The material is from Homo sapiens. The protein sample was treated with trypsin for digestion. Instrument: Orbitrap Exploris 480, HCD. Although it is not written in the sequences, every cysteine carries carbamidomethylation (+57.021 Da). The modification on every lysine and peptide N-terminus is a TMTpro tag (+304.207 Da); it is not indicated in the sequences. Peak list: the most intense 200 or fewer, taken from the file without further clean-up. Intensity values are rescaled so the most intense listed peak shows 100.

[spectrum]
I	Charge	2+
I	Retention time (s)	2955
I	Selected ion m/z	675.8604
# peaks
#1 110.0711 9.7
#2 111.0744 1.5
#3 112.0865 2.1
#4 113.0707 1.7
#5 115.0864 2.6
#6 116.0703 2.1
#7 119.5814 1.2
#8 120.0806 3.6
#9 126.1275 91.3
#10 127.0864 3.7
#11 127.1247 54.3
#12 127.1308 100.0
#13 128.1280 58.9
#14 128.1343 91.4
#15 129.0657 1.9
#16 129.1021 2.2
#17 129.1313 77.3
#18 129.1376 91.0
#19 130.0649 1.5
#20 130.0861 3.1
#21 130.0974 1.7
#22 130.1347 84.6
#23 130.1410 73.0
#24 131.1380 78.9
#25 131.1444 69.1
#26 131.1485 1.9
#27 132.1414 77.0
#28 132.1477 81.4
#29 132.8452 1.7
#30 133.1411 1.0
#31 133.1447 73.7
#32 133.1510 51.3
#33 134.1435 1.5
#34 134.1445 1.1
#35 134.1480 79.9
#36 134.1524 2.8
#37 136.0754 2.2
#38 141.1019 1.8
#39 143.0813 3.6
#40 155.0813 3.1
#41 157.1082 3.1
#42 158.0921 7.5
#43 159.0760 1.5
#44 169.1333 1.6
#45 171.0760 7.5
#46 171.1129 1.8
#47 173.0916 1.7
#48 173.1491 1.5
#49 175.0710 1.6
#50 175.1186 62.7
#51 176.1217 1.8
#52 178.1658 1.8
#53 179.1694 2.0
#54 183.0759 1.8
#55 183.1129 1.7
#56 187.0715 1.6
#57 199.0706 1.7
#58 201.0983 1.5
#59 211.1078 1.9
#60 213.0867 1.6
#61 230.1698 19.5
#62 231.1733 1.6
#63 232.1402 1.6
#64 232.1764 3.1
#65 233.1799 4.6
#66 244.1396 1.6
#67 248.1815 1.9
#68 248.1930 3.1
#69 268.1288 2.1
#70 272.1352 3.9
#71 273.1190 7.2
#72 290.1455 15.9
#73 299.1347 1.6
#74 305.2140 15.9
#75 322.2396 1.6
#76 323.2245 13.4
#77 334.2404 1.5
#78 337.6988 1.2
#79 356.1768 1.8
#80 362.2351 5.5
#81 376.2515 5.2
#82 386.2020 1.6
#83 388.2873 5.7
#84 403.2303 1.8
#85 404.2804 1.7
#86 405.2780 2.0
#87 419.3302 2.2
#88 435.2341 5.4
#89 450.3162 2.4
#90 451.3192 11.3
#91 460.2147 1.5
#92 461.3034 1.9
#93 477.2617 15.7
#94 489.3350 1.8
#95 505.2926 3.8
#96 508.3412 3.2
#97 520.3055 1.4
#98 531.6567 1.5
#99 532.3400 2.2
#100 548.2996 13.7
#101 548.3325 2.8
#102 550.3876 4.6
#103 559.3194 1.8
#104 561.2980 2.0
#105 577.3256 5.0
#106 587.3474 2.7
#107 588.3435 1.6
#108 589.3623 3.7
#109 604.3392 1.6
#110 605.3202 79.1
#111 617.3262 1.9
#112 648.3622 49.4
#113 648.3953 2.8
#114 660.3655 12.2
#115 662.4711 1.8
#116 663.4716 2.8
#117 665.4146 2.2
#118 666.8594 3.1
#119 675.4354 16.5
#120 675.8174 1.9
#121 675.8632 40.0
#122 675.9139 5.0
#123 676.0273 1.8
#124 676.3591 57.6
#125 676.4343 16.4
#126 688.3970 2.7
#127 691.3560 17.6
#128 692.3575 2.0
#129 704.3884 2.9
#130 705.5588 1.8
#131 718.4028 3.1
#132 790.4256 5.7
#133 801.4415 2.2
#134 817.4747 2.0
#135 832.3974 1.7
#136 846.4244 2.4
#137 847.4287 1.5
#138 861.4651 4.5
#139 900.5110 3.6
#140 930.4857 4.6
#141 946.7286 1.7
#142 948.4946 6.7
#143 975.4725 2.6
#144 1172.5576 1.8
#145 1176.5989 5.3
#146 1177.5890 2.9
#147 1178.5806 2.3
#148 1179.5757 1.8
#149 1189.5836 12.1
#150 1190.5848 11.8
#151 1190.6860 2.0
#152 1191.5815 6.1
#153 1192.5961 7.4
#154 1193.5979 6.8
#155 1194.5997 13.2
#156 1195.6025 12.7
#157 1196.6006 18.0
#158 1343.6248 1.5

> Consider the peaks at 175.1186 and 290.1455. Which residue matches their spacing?
Measured gap 115.0269 versus residue mass 115.0269: a match to asparagine (N) with deamidation.

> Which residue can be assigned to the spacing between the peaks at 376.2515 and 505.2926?
The gap comes to 129.0411. The residue that fits is glutamate (E), residue mass 129.0426.

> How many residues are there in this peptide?
Number of residues: 10.

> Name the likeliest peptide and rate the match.
AEADVASLN[Deamidated]R, firm, 99%

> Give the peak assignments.
* 175.1186 = y1
* 290.1455 = y2
* 403.2303 = y3
* 561.2980 = y5
* 660.3655 = y6
* 846.4244 = y8
* 975.4725 = y9
* 376.2515 = b1
* 505.2926 = b2
* 691.3560 = b4
* 790.4256 = b5
* 861.4651 = b6
* 948.4946 = b7
* 1176.5989 = b9
* 157.1082 = y1-18
* 158.0921 = y1-17
* 272.1352 = y2-18
* 273.1190 = y2-17
* 386.2020 = y3-17
* 930.4857 = b7-18
* 548.3325 = a3
* 666.8594 = precursor-18(2+)
* 675.8632 = precursor(2+)
* 112.0865 = imm(R-17)
* 305.2140 = cleaved tag
* 126.1275 = reporter ion
* 127.1247 = reporter ion
* 127.1308 = reporter ion
* 128.1280 = reporter ion
* 128.1343 = reporter ion
* 129.1313 = reporter ion
* 129.1376 = reporter ion
* 130.1347 = reporter ion
* 130.1410 = reporter ion
* 131.1380 = reporter ion
* 131.1444 = reporter ion
* 131.1485 = reporter ion
* 132.1414 = reporter ion
* 132.1477 = reporter ion
* 133.1411 = reporter ion
* 133.1447 = reporter ion
* 133.1510 = reporter ion
* 134.1435 = reporter ion
* 134.1445 = reporter ion
* 134.1480 = reporter ion
* 134.1524 = reporter ion
* 176.1217 = y1+i
* 676.3591 = precursor(2+)+i
* 692.3575 = b4+i
* 847.4287 = y8+i

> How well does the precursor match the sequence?
The computed m/z is 675.8629; the error is therefore -3.6 ppm.

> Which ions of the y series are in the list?
y1, y2, y3, y5, y6, y8 and y9.

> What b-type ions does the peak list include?
b1, b2, b4, b5, b6, b7 and b9.